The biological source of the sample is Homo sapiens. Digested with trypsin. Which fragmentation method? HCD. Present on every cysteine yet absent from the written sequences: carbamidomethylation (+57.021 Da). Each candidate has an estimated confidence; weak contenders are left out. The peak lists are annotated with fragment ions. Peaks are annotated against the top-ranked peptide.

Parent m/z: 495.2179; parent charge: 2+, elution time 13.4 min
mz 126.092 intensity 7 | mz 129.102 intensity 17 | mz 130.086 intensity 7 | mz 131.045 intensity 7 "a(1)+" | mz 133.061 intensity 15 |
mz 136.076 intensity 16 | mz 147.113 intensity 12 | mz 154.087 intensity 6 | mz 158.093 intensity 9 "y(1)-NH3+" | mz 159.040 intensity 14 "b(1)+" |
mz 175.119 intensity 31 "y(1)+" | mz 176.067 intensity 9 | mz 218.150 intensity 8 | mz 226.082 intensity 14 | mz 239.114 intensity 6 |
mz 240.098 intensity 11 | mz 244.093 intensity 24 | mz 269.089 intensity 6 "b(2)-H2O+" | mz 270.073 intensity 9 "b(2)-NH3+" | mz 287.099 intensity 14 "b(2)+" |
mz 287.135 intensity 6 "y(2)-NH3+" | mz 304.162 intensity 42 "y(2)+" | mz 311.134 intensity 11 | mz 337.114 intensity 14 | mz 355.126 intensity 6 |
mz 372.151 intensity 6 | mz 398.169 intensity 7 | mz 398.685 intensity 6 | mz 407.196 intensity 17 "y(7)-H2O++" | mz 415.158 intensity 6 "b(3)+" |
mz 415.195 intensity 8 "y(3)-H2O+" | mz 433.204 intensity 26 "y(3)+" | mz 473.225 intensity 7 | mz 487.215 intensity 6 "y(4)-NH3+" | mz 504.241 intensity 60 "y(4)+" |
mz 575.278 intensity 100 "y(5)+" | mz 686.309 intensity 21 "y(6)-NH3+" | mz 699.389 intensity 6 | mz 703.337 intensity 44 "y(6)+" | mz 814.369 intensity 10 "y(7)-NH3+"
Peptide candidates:
#1 (carb)-DQQAAEER (confidence 99%)
Modified residues: carbamylation on the N-terminus; Explained intensity: 67%; Cleavages seen: 7 of 7; From protein: Thromboxane-A synthase (TBXAS1, P24557); Protein's organism: Homo sapiens; Precursor neutral mass: 988.421 Da